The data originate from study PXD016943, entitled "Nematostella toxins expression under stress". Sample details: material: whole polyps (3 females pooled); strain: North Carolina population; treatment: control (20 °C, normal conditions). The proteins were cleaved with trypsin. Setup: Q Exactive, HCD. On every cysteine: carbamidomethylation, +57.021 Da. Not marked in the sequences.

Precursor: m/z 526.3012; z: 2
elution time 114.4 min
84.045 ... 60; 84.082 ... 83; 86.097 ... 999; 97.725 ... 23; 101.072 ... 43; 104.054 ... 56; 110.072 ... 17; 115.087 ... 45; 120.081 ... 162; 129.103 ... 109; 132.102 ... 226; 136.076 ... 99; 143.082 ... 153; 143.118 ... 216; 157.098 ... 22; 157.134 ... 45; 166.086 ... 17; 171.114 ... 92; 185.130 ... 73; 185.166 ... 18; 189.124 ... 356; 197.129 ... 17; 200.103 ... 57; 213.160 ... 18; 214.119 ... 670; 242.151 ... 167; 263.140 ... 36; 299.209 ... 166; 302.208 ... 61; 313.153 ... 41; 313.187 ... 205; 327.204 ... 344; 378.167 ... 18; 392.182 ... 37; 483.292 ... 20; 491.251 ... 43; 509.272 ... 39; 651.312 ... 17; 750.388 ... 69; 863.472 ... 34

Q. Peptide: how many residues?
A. Peptide length = 9 residues.

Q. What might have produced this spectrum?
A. MKLDYVLGL [98%]

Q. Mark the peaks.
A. y1 +L = 132.102; y2 +G = 189.124; y3 +L = 302.208; b6 = 750.388; b7 +L = 863.472; y2-18 = 171.114; int DYV = 378.167; int LDY = 392.182; int LDYV = 491.251; Imm-K-17 = 84.082; Imm-L/I = 86.097; Imm-M = 104.054; Imm-Y = 136.076

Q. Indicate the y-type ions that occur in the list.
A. y1, y2 and y3.

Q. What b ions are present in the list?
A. b6 and b7.

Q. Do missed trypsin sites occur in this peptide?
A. No cut occurred after K2, so the count is 1.

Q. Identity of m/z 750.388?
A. m/z 750.388: b6, the first 6 residues (MKLDYV), charge 1+.